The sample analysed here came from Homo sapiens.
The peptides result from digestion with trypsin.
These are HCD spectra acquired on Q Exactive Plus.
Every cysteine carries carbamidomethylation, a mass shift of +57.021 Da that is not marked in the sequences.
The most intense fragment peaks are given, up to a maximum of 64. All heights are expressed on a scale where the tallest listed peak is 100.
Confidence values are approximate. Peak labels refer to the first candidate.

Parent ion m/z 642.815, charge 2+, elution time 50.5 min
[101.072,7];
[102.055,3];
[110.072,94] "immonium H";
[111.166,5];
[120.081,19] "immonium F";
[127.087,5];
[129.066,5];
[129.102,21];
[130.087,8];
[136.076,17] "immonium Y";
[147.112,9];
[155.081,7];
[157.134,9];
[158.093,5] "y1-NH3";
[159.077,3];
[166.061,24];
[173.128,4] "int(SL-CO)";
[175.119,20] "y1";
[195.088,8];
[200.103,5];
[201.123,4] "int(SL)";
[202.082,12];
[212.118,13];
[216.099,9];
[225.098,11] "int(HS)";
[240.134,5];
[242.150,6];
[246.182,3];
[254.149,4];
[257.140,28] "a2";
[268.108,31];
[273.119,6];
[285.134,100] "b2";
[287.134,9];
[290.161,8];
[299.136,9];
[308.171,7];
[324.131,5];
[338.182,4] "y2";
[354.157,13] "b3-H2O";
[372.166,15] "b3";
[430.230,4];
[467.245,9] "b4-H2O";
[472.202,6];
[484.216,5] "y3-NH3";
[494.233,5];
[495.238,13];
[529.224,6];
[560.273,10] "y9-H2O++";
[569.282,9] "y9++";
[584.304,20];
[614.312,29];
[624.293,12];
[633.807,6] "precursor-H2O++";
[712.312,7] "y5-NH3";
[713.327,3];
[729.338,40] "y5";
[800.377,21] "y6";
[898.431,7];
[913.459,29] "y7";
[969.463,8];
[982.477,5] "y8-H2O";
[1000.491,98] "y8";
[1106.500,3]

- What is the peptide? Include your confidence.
  FHSLAPMYYR
Reliability: 0.99
Other contenders: none in contention